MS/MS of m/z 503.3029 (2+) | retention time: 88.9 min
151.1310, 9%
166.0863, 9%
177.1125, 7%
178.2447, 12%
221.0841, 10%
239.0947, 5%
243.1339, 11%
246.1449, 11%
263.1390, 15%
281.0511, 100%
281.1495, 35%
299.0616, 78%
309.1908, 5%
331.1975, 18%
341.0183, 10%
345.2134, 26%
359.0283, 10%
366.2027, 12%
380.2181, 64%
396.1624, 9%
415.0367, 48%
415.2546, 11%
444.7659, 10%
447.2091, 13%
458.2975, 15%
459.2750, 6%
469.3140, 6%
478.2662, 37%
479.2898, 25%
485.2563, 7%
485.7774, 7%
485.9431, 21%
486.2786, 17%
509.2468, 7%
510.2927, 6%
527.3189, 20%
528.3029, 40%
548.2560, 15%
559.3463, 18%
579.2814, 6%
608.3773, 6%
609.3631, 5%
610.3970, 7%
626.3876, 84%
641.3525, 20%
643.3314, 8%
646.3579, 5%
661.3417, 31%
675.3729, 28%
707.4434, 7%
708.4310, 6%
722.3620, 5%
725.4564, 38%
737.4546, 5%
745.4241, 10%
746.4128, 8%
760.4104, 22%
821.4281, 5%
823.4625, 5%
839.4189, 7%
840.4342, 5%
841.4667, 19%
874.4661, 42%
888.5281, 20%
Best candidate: KGDIIVVYV [65%] or SVINLVVYV [20%]
Measured neutral mass: 1004.591 Da
Peak assignments for the leading candidate:
151.1310, 9% unknown
166.0863, 9% unknown
177.1125, 7% unknown
178.2447, 12% unknown
221.0841, 10% unknown
239.0947, 5% unknown
243.1339, 11% unknown
246.1449, 11% unknown
263.1390, 15% y2-H2O
281.0511, 100% unknown
281.1495, 35% y2
299.0616, 78% unknown
309.1908, 5% unknown
331.1975, 18% unknown
341.0183, 10% unknown
345.2134, 26% unknown
359.0283, 10% unknown
366.2027, 12% unknown
380.2181, 64% y3
396.1624, 9% unknown
415.0367, 48% unknown
415.2546, 11% unknown
444.7659, 10% b8++
447.2091, 13% unknown
458.2975, 15% unknown
459.2750, 6% unknown
469.3140, 6% unknown
478.2662, 37% unknown
479.2898, 25% y4
485.2563, 7% unknown
485.7774, 7% unknown
485.9431, 21% unknown
486.2786, 17% unknown
509.2468, 7% unknown
510.2927, 6% b5-NH3
527.3189, 20% b5
528.3029, 40% unknown
548.2560, 15% unknown
559.3463, 18% unknown
579.2814, 6% unknown
608.3773, 6% b6-H2O
609.3631, 5% b6-NH3
610.3970, 7% unknown
626.3876, 84% b6
641.3525, 20% unknown
643.3314, 8% unknown
646.3579, 5% unknown
661.3417, 31% unknown
675.3729, 28% unknown
707.4434, 7% b7-H2O
708.4310, 6% b7-NH3
722.3620, 5% unknown
725.4564, 38% b7
737.4546, 5% unknown
745.4241, 10% unknown
746.4128, 8% unknown
760.4104, 22% unknown
821.4281, 5% unknown
823.4625, 5% unknown
839.4189, 7% unknown
840.4342, 5% unknown
841.4667, 19% unknown
874.4661, 42% unknown
888.5281, 20% b8
Probable second peptide in the scan: ALMMTIVNL [z=2] - 246.1449 [y2]; 345.2134 [y3]; 447.2091 [b4]; 458.2975 [y4]; 548.2560 [b5]; 559.3463 [y5]; 661.3417 [b6]; 760.4104 [b7]; 821.4281 [y7]

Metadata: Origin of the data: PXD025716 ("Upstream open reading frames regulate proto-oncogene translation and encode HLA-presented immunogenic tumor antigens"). In terms of species, the sample is from Homo sapiens. Recorded for this sample: material: CD34-enriched hematopoietic progenitor cells from mobilized blood; clinical group: benign (no hematological malignancy); extract: HLA class I peptides (W6/32 immunoaffinity); method: nano-LC-MS/MS, Orbitrap Fusion Lumos, CID, positive. Peptides analyzed as is, no protease digest. These are CID spectra.